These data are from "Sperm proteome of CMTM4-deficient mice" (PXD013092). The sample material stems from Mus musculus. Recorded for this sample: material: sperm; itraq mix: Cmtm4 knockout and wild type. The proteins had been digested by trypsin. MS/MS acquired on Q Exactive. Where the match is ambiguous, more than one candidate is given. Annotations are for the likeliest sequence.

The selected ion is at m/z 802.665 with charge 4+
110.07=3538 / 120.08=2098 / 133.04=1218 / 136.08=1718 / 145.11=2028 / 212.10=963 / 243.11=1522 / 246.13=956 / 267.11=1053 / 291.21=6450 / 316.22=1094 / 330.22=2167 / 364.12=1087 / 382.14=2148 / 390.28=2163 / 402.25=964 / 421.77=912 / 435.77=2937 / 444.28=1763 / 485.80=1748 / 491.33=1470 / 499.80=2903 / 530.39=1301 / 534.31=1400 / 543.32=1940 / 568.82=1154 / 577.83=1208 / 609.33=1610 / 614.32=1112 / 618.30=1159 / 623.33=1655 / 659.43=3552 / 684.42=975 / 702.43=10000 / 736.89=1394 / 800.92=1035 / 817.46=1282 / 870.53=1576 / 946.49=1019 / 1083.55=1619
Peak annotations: 291.21 [y1], 390.28 [y2], 491.33 [y3], 702.43 [y5], 817.46 [y6], 946.49 [y7], 1083.55 [y8], 530.39 [b2], 659.43 [b3], 330.22 [b3++], 870.53 [b5], 435.77 [b5++], 499.80 [b6++], 543.32 [b7++], 623.33 [b8++], 736.89 [b10++], 800.92 [b11++], 684.42 [y5-H2O], 534.31 [b7-H2O++], 614.32 [b8-H2O++], 212.10 [internal PN], 243.11 [internal NQ], 267.11 [internal HE], 364.12 [internal HED-H2O], 382.14 [internal HED], 402.25 [internal K[iTRAQ4plex]E], 110.07 [immonium H], 120.08 [immonium F], 133.04 [immonium C(cam)], 136.08 [immonium Y], 145.11 [intact tag]
Best candidate: [iTRAQ4plex]-IK[iTRAQ4plex]EPNQSC[Carbamidomethyl]INQYTFIHEDPNTVK[iTRAQ4plex], probability 99%
PTMs: an iTRAQ 4-plex tag on the N-terminus, an iTRAQ 4-plex tag on K2, carbamidomethylation on C8 and an iTRAQ 4-plex tag on K23; Monoisotopic mass: 3206.6396 Da; Intensity explained: 85%; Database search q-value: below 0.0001; Protein match: Inactive ribonuclease-like protein 10 (Rnase10, Q9D5A9); Position in protein: 121-143; Taxon: Mus musculus; Precursor neutral mass: 3206.631 Da; Order taken from the database: I1-K2, P4-N5, I9-N10, Y12-I15, P19-N20